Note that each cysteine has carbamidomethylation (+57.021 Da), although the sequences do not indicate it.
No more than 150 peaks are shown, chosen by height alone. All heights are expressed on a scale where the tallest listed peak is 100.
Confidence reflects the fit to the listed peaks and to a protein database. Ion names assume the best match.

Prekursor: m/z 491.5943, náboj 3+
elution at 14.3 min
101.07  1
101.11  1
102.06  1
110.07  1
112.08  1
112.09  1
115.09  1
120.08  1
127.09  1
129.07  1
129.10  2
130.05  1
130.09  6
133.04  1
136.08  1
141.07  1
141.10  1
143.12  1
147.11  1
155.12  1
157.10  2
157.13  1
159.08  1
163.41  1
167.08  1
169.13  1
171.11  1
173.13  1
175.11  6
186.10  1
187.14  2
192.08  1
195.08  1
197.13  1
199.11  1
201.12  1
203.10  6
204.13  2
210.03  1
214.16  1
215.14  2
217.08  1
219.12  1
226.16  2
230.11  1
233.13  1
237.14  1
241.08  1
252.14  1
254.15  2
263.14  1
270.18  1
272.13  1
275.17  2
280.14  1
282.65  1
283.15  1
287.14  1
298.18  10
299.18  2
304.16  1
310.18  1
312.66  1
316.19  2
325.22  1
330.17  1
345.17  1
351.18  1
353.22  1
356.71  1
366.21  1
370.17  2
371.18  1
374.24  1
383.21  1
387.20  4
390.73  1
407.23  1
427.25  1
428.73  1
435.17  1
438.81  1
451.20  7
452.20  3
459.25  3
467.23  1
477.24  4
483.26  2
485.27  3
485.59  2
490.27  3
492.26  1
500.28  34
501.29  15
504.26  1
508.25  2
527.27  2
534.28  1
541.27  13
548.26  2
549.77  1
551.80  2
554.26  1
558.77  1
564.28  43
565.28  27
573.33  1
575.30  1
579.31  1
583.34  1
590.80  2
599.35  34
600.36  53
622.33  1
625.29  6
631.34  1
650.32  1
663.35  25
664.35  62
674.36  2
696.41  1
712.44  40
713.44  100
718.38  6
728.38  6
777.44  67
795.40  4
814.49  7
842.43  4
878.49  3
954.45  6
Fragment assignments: y1 147.11, y2 204.13, y3 275.17, y4 374.24, y7 718.38, y10^2 551.80, b7^2 428.73, y1-18 129.10, y1-17 130.09, y7-17^2 351.18, y8-18^2 407.23, y12-17^2 664.35, b2-17 241.08, b5-17 625.29, b5-18^2 312.66, b8-17 954.45, b8-18^2 477.24, b9-18^2 541.27, b10-18^2 590.80, a1 101.07, a2 230.11, precursor-18^3 485.59, immonium K 101.11, immonium E 102.06, immonium R-17 112.09
Peptide call: QEIDRLTDQVAGK, highly likely, 90%
PTMs: none
Elemental formula: C61H105N19O23
Mass error: -1.4 ppm
Bonds covered: 7 of 12
From protein: Dynamin-like protein, putative (BN1205_058930, B9Q341)
Protein positions: 135-147

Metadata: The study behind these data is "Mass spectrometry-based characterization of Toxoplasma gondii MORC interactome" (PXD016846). The study covers Toxoplasma gondii RH and Toxoplasma gondii PRU. The sample: genotype: HA-Flag-tagged MORC, ku80 knockout; material: parasite cell extract, affinity purified eluate gel band; treatment: anti-FLAG pull-down of MORC. Peptides were produced with trypsin as the protease.